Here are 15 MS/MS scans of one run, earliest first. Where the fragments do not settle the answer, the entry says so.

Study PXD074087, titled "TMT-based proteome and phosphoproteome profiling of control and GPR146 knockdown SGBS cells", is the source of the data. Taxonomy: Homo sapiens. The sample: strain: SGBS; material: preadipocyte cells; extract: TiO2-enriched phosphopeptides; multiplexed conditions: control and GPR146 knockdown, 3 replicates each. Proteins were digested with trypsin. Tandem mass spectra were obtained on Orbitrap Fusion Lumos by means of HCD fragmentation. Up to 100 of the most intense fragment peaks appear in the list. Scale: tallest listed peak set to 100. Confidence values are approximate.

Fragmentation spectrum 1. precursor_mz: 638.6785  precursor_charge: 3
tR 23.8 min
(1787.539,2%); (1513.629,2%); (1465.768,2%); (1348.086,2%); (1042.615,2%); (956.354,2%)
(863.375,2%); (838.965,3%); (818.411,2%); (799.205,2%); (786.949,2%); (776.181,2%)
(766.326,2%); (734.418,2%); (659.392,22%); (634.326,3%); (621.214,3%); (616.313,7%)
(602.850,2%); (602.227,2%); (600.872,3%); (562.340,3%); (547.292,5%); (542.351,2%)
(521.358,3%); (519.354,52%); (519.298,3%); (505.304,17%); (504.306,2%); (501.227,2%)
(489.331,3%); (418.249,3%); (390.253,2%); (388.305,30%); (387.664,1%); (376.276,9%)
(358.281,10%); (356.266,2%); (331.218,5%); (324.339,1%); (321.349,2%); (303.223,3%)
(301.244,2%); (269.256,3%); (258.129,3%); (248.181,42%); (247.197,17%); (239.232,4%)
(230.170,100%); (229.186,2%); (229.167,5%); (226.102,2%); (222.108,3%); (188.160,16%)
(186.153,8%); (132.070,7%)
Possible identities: {"(tmt)-TSES(ph)PSK(tmt)PGEK(tmt)": 0.75, "(tmt)-TSESPS(ph)K(tmt)PGEK(tmt)": 0.15}
Peak annotations, taking the likeliest candidate:
376.276	y1+
562.340	y3+
659.392	y4+
600.872	y7++
331.218	b1+
418.249	b2+
547.292	b3+
616.313	b4-H3PO4+
303.223	a1+
390.253	a2+
519.298	a3+
230.170	tag ion

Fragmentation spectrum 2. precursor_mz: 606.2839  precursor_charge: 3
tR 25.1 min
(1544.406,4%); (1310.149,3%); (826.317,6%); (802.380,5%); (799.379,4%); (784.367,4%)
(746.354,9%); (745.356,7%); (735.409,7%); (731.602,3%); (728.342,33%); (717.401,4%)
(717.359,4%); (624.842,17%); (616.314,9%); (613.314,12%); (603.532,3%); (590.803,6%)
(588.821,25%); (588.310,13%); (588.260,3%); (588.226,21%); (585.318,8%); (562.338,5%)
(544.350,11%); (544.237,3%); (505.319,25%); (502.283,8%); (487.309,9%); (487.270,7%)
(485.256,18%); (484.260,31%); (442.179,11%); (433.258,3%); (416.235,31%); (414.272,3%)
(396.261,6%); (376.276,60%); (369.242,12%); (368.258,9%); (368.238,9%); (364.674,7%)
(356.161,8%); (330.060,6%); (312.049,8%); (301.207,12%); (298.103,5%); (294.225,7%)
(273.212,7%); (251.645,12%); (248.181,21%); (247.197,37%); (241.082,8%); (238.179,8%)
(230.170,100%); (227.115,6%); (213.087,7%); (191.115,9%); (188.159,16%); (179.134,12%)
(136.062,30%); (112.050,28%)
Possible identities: {"(tmt)-ADS(ph)QDAGQETEK(tmt)": 0.99}
Peak annotations:
376.276	y1+
505.319	y2+
735.409	y4+
301.207	b1+
416.235	b2+
826.317	b5+
487.309	y2-H2O+
717.401	y4-H2O+
485.256	b3-H3PO4+
613.314	b4-H3PO4+
728.342	b5-H3PO4+
799.379	b6-H3PO4+
273.212	a1+
230.170	tag ion

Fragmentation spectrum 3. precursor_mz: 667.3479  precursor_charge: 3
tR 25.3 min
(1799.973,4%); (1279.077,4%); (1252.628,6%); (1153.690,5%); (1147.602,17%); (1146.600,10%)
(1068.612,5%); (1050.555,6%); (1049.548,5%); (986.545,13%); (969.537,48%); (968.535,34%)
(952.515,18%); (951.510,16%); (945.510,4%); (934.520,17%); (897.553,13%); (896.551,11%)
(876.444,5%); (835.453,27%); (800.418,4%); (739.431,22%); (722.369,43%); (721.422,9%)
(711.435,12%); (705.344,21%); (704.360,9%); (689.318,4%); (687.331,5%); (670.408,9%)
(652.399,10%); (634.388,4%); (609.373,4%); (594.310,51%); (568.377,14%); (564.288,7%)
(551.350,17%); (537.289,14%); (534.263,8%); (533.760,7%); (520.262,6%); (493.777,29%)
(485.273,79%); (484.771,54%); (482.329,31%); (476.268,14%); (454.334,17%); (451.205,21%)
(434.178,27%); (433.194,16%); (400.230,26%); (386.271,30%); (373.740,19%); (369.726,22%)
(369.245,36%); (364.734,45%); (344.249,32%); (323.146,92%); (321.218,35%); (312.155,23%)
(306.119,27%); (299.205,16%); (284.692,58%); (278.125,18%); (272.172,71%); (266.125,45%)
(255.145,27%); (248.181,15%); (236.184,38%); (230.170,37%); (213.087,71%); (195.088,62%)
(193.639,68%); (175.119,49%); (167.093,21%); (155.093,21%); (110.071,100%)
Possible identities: {"(tmt)-RLS(ph)TSPDVIQGHQPR": 0.95}
Peak annotations:
175.119	y1+
272.172	y2+
400.230	y3+
537.289	y4+
594.310	y5+
722.369	y6+
835.453	y7+
934.520	y8+
1049.548	y9+
1146.600	y10+
386.271	b1+
193.639	b1++
533.760	b7++
255.145	y2-NH3+
520.262	y4-NH3+
705.344	y6-NH3+
482.329	b2-NH3+
568.377	b3-H3PO4+
284.692	b3-H3PO4++
968.535	b7-H3PO4+
484.771	b7-H3PO4++
312.155	internal PDV
323.146	internal QGH
451.205	internal QGHQ
110.071	imm H
230.170	tag ion
534.263	b7++ 13C
1050.555	y9+ 13C

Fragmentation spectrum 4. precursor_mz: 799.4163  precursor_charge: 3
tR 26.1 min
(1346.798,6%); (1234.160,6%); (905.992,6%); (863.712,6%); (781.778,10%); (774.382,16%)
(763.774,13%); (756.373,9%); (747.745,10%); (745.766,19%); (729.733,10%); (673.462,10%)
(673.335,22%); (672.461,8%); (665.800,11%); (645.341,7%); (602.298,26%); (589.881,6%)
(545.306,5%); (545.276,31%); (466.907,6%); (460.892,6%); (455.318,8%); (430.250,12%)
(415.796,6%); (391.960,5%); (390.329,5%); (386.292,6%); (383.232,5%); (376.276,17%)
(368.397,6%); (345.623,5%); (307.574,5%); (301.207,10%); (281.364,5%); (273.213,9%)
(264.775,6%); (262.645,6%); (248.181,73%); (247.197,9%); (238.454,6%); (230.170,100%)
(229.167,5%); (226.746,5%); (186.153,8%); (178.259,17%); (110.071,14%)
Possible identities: {"(tmt)-AEDGATPSPSNET(ph)PK(tmt)K(tmt)": 0.40, "(tmt)-AEDGATPS(ph)PSNETPK(tmt)K(tmt)": 0.40, "(tmt)-AEDGATPSPS(ph)NETPK(tmt)K(tmt)": 0.15}
Peak annotations, taking the likeliest candidate:
376.276	y1+
415.796	y3++
301.207	b1+
430.250	b2+
545.276	b3+
602.298	b4+
673.335	b5+
774.382	b6+
756.373	b6-H2O+
273.213	a1+
645.341	a5+
230.170	tag ion

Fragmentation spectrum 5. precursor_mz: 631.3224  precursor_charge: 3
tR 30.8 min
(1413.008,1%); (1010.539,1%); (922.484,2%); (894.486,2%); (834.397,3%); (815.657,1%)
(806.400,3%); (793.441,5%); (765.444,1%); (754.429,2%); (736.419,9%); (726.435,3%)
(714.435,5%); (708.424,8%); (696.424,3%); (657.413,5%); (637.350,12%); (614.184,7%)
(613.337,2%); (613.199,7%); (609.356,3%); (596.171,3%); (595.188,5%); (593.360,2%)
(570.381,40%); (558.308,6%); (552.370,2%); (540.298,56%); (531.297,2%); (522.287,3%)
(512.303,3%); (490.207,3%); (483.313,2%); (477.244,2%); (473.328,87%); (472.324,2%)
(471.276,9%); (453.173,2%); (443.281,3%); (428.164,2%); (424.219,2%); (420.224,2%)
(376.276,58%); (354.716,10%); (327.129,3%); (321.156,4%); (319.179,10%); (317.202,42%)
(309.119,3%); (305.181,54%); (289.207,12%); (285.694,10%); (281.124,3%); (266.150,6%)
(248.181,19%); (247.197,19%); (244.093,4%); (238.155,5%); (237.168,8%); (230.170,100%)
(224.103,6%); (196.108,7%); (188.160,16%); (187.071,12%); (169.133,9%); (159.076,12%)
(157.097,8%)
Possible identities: {"(tmt)-SPGS(ph)PVGEGTGSPPK(tmt)": 0.98}
Peak annotations:
376.276	y1+
473.328	y2+
237.168	y2++
570.381	y3+
285.694	y3++
657.413	y4+
714.435	y5+
317.202	b1+
471.276	b3+
834.397	b6+
552.370	y3-H2O+
696.424	y5-H2O+
540.298	b4-H3PO4+
637.350	b5-H3PO4+
736.419	b6-H3PO4+
793.441	b7-H3PO4+
922.484	b8-H3PO4+
289.207	a1+
443.281	a3+
806.400	a6+
157.097	internal VG
159.076	internal GT
187.071	internal GE
244.093	internal GEG
230.170	tag ion

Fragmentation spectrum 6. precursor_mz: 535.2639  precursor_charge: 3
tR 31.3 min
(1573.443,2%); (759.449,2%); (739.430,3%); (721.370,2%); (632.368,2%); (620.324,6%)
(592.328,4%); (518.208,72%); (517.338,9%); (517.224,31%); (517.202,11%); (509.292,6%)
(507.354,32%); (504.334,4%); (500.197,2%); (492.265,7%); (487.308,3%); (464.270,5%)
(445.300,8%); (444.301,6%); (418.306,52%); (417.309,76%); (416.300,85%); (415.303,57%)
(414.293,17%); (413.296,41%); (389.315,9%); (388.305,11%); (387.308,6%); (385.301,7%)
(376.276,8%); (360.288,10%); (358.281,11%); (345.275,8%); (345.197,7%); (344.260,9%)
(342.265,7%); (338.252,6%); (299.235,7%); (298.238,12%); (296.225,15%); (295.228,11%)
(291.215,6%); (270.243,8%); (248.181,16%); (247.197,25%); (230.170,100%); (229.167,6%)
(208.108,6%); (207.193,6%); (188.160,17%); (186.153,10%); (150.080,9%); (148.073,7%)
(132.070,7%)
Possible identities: {"(tmt)-DFQESS(ph)PQK(tmt)": 0.60, "(tmt)-DFQES(ph)SPQK(tmt)": 0.30}
Peak annotations, taking the likeliest candidate:
376.276	y1+
504.334	y2+
345.197	b1+
492.265	b2+
620.324	b3+
487.308	y2-NH3+
464.270	a2+
592.328	a3+
230.170	tag ion

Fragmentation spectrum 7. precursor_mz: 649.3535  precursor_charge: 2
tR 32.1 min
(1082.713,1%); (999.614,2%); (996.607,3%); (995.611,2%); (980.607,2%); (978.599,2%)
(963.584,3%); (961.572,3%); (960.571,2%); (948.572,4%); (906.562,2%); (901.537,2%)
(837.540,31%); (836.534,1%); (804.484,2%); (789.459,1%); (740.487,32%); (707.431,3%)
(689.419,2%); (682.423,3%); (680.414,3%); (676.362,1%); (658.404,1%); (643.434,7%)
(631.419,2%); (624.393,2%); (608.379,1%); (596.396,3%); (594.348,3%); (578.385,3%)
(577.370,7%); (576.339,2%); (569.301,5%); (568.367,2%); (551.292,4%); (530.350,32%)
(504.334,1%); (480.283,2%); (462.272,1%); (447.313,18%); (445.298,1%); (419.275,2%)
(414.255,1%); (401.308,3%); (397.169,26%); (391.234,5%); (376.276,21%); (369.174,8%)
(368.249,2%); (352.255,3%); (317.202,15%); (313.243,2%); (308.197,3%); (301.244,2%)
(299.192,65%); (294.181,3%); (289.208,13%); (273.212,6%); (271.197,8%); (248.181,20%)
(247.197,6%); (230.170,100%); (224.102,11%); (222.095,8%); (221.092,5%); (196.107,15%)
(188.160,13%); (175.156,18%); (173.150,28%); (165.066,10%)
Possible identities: {"(tmt)-S(ph)PPLM(ox)AK(tmt)": 0.90}
Peak annotations:
376.276	y1+
447.313	y2+
594.348	y3+
707.431	y4+
804.484	y5+
901.537	y6+
397.169	b1+
530.350	y3-CH4SO+
576.339	y3-H2O+
643.434	y4-CH4SO+
689.419	y4-H2O+
740.487	y5-CH4SO+
837.540	y6-CH4SO+
369.174	a1+
230.170	tag ion

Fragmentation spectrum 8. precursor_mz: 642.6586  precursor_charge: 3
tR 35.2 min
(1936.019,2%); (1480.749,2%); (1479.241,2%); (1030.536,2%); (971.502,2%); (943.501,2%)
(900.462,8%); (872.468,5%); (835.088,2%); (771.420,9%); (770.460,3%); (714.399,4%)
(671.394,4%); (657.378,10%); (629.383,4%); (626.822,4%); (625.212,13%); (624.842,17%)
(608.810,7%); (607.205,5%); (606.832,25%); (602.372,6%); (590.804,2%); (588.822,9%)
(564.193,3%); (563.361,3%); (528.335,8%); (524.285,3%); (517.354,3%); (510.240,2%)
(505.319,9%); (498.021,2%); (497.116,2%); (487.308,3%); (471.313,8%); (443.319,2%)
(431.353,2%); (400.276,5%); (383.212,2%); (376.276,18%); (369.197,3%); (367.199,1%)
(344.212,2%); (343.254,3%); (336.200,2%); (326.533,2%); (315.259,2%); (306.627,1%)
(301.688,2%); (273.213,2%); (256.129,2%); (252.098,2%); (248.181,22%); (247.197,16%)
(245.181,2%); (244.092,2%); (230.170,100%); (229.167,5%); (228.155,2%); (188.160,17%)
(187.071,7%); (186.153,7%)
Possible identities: {"(tmt)-LGAGEGGEASVS(ph)PEK(tmt)": 0.98}
Peak annotations:
376.276	y1+
505.319	y2+
602.372	y3+
301.688	y3++
343.254	b1+
400.276	b2+
471.313	b3+
528.335	b4+
657.378	b5+
714.399	b6+
771.420	b7+
900.462	b8+
971.502	b9+
487.308	y2-H2O+
671.394	y4-H3PO4+
336.200	y4-H3PO4++
770.460	y5-H3PO4+
315.259	a1+
443.319	a3+
629.383	a5+
872.468	a8+
943.501	a9+
244.092	internal GEG
230.170	tag ion

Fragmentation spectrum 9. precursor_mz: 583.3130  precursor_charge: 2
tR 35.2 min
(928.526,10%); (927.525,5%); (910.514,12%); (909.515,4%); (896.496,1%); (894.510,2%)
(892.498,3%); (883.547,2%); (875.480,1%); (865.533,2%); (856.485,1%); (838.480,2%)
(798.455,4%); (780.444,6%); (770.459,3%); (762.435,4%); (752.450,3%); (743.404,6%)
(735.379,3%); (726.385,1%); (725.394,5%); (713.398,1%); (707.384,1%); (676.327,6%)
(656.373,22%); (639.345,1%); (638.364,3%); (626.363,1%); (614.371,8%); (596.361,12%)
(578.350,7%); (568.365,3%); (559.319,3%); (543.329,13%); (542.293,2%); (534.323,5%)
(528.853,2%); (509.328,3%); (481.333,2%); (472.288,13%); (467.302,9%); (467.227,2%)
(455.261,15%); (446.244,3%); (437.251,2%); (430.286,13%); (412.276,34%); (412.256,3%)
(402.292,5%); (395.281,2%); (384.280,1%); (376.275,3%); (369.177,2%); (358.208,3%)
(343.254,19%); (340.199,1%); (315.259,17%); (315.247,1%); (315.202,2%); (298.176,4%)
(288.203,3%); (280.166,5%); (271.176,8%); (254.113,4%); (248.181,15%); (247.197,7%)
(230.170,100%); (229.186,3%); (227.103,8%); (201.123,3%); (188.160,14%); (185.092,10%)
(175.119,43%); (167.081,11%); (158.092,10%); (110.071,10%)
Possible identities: {"(tmt)-LS(ph)PSPSLR": 0.99}
Peak annotations:
175.119	y1+
288.203	y2+
472.288	y4+
559.319	y5+
280.166	y5++
656.373	y6+
343.254	b1+
158.092	y1-NH3+
271.176	y2-NH3+
358.208	y3-NH3+
455.261	y4-NH3+
542.293	y5-NH3+
638.364	y6-H2O+
639.345	y6-NH3+
725.394	y7-H3PO4+
412.276	b2-H3PO4+
509.328	b3-H3PO4+
596.361	b4-H3PO4+
676.327	b4-H2O+
780.444	b6-H3PO4+
315.259	a1+
534.323	parent-H3PO4++
167.081	internal PS-H2O
185.092	internal PS
201.123	internal SL
298.176	internal PSL
369.177	internal PSPS
230.170	tag ion

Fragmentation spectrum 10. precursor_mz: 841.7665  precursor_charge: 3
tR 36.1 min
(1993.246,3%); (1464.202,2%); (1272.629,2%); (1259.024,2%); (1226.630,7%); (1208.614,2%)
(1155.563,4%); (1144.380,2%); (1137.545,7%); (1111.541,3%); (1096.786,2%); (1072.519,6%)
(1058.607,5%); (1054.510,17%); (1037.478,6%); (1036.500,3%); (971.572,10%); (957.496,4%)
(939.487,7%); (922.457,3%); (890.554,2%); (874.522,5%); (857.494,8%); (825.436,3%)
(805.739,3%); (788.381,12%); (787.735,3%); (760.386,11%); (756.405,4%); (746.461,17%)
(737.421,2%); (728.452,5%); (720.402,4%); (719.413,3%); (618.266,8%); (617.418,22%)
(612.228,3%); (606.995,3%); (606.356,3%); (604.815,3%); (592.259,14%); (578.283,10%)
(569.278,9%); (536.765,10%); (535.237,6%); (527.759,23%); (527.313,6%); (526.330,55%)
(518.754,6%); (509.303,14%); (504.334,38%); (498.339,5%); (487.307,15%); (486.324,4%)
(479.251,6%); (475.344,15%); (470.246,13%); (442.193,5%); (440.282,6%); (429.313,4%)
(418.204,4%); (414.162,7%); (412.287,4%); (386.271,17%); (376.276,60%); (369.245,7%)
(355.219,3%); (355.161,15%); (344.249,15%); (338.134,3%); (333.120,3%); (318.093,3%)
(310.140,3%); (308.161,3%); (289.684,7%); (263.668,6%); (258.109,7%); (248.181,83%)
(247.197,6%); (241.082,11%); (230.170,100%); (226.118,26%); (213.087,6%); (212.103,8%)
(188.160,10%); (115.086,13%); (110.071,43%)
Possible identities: {"(tmt)-RAS(ph)PNSDDTVLSPQELQK(tmt)": 0.90, "(tmt)-RASPNSDDT(ph)VLSPQELQK(tmt)": 0.10}
Peak annotations, taking the likeliest candidate:
376.276	y1+
504.334	y2+
617.418	y3+
746.461	y4+
874.522	y5+
971.572	y6+
1058.607	y7+
386.271	b1+
418.204	b5++
486.324	y2-H2O+
487.307	y2-NH3+
728.452	y4-H2O+
857.494	y5-NH3+
440.282	b2-NH3+
526.330	b3-H3PO4+
263.668	b3-H3PO4++
737.421	b5-H3PO4+
939.487	b7-H3PO4+
470.246	b7-H3PO4++
1054.510	b8-H3PO4+
527.759	b8-H3PO4++
1155.563	b9-H3PO4+
578.283	b9-H3PO4++
618.266	b9-H2O++
429.313	a2+
318.093	internal SDD
355.161	internal PQE
414.162	internal PNSD
442.193	internal SPQE
230.170	tag ion

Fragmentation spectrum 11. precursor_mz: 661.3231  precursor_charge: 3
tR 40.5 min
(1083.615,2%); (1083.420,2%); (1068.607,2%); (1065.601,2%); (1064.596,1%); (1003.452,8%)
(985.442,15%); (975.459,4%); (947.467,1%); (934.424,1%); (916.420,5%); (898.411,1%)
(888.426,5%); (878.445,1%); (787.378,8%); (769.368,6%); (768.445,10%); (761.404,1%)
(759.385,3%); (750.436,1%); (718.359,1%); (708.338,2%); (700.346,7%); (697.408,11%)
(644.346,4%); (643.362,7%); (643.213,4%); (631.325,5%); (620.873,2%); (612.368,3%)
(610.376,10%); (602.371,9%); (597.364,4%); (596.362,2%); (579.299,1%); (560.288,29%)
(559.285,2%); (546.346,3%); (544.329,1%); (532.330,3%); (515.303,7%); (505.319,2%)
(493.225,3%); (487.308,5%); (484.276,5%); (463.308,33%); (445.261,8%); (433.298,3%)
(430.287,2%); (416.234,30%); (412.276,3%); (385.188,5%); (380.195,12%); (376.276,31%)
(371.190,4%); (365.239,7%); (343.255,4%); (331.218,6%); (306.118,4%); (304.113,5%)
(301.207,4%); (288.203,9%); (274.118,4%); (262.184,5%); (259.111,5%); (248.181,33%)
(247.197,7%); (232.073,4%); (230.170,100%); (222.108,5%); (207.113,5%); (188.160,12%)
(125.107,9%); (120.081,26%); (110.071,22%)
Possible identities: {"(tmt)-TNDASS(ph)ESIASFSK(tmt)": 0.60, "(tmt)-TNDASSES(ph)IASFSK(tmt)": 0.30, "(tmt)-TNDAS(ph)SESIASFSK(tmt)": 0.10}
Peak annotations, taking the likeliest candidate:
376.276	y1+
463.308	y2+
610.376	y3+
697.408	y4+
768.445	y5+
331.218	b1+
445.261	b2+
560.288	b3+
631.325	b4+
718.359	b5+
750.436	y5-H2O+
700.346	b5-H2O+
787.378	b6-H3PO4+
916.420	b7-H3PO4+
1003.452	b8-H3PO4+
1083.420	b8-H2O+
120.081	imm F
230.170	tag ion

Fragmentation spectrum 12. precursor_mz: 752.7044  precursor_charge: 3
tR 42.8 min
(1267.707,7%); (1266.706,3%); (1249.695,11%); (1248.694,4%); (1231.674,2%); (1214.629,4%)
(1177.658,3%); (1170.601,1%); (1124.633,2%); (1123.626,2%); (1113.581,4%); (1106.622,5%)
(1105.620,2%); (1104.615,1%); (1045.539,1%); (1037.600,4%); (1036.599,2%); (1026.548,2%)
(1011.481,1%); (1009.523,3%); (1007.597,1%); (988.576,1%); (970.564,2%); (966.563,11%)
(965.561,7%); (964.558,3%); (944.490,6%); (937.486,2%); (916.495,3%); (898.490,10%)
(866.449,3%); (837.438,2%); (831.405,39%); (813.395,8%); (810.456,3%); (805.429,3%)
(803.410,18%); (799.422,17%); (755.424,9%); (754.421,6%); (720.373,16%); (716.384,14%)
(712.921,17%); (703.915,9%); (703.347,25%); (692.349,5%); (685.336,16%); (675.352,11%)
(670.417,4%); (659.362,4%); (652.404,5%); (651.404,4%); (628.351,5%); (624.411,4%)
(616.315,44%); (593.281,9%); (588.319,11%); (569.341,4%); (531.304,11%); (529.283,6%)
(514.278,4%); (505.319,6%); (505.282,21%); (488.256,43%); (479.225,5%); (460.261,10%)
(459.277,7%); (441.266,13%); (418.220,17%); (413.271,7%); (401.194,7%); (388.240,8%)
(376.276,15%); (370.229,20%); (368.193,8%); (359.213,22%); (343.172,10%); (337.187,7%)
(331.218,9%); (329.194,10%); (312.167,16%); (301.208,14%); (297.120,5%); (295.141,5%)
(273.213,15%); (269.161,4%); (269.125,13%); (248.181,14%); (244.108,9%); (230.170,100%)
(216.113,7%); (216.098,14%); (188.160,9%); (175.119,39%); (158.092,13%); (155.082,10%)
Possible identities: {"(tmt)-EEQSQITSQVT(ph)GQIGWR": 0.85, "another sequence or form": 0.15}
Peak annotations:
175.119	y1+
418.220	y3+
531.304	y4+
659.362	y5+
716.384	y6+
359.213	b1+
488.256	b2+
616.315	b3+
703.347	b4+
831.405	b5+
944.490	b6+
1045.539	b7+
158.092	y1-NH3+
401.194	y3-NH3+
514.278	y4-NH3+
799.422	y7-H3PO4+
898.490	y8-H3PO4+
1026.548	y9-H3PO4+
1113.581	y10-H3PO4+
1214.629	y11-H3PO4+
685.336	b4-H2O+
813.395	b5-H2O+
331.218	a1+
460.261	a2+
588.319	a3+
675.352	a4+
803.410	a5+
916.495	a6+
230.170	tag ion

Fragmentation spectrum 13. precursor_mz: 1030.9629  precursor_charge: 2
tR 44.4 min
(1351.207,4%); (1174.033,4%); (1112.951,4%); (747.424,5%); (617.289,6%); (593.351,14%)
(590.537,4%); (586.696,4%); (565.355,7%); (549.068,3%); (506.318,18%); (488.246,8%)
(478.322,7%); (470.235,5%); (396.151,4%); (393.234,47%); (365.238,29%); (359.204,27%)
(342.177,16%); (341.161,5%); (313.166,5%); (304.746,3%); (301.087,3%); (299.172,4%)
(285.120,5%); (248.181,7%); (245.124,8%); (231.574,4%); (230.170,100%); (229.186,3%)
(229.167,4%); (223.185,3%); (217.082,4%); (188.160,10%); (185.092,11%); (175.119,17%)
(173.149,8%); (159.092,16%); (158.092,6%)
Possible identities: {"(tmt)-YLSPGWGS(ph)ASEEEPSR": 0.55, "(tmt)-YLSPGWGSAS(ph)EEEPSR": 0.40}
Peak annotations, taking the likeliest candidate:
175.119	y1+
359.204	y3+
488.246	y4+
617.289	y5+
393.234	b1+
506.318	b2+
593.351	b3+
747.424	b5+
158.092	y1-NH3+
245.124	y2-NH3+
342.177	y3-NH3+
470.235	y4-H2O+
365.238	a1+
478.322	a2+
565.355	a3+
185.092	internal SP
217.082	internal SE
341.161	internal PGW
159.092	imm W
230.170	tag ion

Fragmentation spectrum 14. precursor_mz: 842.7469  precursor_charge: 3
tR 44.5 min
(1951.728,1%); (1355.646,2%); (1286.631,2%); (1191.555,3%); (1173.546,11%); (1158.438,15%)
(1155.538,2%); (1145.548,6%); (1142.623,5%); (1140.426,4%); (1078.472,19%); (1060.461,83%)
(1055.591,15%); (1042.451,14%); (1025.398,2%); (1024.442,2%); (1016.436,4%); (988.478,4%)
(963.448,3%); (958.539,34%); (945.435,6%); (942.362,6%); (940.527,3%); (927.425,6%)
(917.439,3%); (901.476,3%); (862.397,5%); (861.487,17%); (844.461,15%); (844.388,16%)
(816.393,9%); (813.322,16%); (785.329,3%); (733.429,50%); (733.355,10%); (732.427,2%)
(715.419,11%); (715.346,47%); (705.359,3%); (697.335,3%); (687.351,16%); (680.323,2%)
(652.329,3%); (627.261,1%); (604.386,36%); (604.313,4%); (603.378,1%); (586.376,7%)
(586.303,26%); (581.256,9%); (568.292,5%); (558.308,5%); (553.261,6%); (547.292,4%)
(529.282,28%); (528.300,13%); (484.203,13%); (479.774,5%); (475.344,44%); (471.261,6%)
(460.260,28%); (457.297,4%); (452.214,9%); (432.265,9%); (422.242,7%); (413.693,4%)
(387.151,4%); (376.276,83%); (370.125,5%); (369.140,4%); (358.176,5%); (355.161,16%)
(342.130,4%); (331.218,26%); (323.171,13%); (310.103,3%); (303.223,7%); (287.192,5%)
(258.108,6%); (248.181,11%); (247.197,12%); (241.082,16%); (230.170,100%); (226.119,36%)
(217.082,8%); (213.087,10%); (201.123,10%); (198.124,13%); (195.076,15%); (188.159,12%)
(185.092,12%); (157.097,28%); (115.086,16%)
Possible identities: {"(tmt)-TES(ph)GEETDLISPPQEEVK(tmt)": 0.98}
Peak annotations:
376.276	y1+
475.344	y2+
604.386	y3+
733.429	y4+
861.487	y5+
958.539	y6+
479.774	y6++
1055.591	y7+
528.300	y7++
1142.623	y8+
331.218	b1+
460.260	b2+
627.261	b3+
813.322	b5+
942.362	b6+
1158.438	b8+
586.376	y3-H2O+
715.419	y4-H2O+
844.461	y5-NH3+
422.242	y5-H2O++
940.527	y6-H2O+
471.261	y6-NH3++
529.282	b3-H3PO4+
586.303	b4-H3PO4+
715.346	b5-H3PO4+
844.388	b6-H3PO4+
945.435	b7-H3PO4+
1025.398	b7-H2O+
1060.461	b8-H3PO4+
1140.426	b8-H2O+
1173.546	b9-H3PO4+
1286.631	b10-H3PO4+
303.223	a1+
432.265	a2+
785.329	a5+
157.097	internal SP-CO
185.092	internal SP
198.124	internal PQ-CO
201.123	internal IS
217.082	internal TD
226.119	internal PQ
258.108	internal QE
323.171	internal PPQ
355.161	internal PQE
369.140	internal QEE-H2O
387.151	internal QEE
452.214	internal PPQE
484.203	internal PQEE
581.256	internal PPQEE
680.323	internal PPQEEV
230.170	tag ion

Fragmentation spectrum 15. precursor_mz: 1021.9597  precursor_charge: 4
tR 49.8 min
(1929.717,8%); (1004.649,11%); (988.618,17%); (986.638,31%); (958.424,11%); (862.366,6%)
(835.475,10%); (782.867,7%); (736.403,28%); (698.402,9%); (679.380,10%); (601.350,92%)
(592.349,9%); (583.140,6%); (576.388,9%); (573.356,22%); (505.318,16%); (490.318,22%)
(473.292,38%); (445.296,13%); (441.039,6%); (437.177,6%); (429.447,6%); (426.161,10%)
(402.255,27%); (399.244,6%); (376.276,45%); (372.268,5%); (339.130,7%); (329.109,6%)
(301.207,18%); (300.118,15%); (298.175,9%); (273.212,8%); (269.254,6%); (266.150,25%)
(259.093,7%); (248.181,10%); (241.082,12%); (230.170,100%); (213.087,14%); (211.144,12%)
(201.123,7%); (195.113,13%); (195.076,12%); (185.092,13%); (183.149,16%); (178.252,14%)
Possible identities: {"(tmt)-ATAQPPAPLS(ph)PDSGSPSPDSGSAS(ph)PVEEEDVGSSEK(tmt)": 0.15, "(tmt)-ATAQPPAPLS(ph)PDSGS(ph)PSPDSGSASPVEEEDVGSSEK(tmt)": 0.10, "(tmt)-ATAQPPAPLS(ph)PDSGSPS(ph)PDSGSASPVEEEDVGSSEK(tmt)": 0.10, "(tmt)-ATAQPPAPLSPDSGS(ph)PSPDSGSAS(ph)PVEEEDVGSSEK(tmt)": 0.05, "another sequence or form": 0.60}
Peak annotations, taking the likeliest candidate:
376.276	y1+
505.318	y2+
592.349	y3+
679.380	y4+
736.403	y5+
835.475	y6+
958.424	y16++
301.207	b1+
402.255	b2+
473.292	b3+
601.350	b4+
698.402	b5+
273.212	a1+
445.296	a3+
573.356	a4+
183.149	internal PL-CO
185.092	internal SP
195.113	internal PP
211.144	internal PL
213.087	internal PD
241.082	internal EE-H2O
259.093	internal EE
266.150	internal PPA
300.118	internal PDS
230.170	tag ion